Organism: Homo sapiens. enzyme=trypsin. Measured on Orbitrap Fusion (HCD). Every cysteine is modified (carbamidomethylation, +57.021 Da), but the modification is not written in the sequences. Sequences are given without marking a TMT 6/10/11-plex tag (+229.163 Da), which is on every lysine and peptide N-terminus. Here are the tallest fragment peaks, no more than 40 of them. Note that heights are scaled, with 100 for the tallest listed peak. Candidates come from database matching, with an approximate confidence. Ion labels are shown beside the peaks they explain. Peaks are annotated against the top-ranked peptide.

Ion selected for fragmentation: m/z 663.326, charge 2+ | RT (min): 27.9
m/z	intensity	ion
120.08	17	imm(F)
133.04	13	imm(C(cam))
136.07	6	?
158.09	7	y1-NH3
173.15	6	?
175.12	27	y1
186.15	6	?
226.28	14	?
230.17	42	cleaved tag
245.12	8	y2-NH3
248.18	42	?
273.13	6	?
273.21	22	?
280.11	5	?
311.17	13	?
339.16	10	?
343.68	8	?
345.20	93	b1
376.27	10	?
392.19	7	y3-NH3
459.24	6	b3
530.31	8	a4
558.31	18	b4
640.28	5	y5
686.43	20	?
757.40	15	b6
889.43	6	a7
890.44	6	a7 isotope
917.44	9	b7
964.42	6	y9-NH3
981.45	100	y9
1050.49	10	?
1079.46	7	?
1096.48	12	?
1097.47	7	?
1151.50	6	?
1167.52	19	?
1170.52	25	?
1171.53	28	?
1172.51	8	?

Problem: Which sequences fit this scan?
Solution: DGGVQACFSR
Confidence: 99%
Could also be: n/a

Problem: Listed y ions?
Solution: y1, y5 and y9.